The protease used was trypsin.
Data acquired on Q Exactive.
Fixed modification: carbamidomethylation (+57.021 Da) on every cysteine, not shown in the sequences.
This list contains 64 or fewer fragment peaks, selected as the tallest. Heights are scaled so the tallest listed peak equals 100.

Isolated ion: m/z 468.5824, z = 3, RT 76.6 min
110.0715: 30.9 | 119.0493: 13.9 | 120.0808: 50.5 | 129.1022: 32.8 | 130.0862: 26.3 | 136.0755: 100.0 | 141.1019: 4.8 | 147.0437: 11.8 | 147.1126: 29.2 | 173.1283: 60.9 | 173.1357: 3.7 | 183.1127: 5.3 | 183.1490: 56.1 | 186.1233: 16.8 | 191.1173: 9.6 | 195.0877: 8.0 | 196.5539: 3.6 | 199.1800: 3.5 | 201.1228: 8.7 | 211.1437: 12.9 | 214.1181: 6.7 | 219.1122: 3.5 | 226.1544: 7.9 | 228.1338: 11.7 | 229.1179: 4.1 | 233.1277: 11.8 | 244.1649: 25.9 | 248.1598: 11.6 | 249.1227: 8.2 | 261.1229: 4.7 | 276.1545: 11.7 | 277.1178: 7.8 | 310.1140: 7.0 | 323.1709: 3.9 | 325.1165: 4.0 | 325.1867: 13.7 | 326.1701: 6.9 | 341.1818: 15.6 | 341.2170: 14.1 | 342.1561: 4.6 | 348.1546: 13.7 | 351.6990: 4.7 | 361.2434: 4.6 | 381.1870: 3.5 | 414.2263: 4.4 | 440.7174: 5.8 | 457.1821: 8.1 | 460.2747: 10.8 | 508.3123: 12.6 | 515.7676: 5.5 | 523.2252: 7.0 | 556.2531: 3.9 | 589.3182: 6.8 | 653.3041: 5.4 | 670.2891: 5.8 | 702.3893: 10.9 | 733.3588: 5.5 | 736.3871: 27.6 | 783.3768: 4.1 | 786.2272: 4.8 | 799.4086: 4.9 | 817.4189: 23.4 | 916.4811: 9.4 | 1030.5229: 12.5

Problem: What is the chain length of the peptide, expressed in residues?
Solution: The peptide is 12 residues long.

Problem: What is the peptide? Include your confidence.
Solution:
1. YPINVDGHFLTK, probability 0.99

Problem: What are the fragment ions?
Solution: {"y1": 147.1126, "y2": 248.1598, "y3": 361.2434, "y4": 508.3123, "y6": 702.3893, "y6^2": 351.6990, "y7": 817.4189, "y8": 916.4811, "y9": 1030.5229, "y9^2": 515.7676, "y11^3": 414.2263, "b2": 261.1229, "y1-18": 129.1022, "y1-17": 130.0862, "y7-18": 799.4086, "a2": 233.1277, "internal PI-28": 183.1490, "internal NV-28": 186.1233, "internal GH": 195.0877, "internal PI": 211.1437, "internal NV": 214.1181, "internal IN": 228.1338, "internal DGH": 310.1140, "internal PIN": 325.1867, "internal GHF": 342.1561, "internal DGHF": 457.1821, "imm H": 110.0715, "imm F": 120.0808, "imm Y": 136.0755}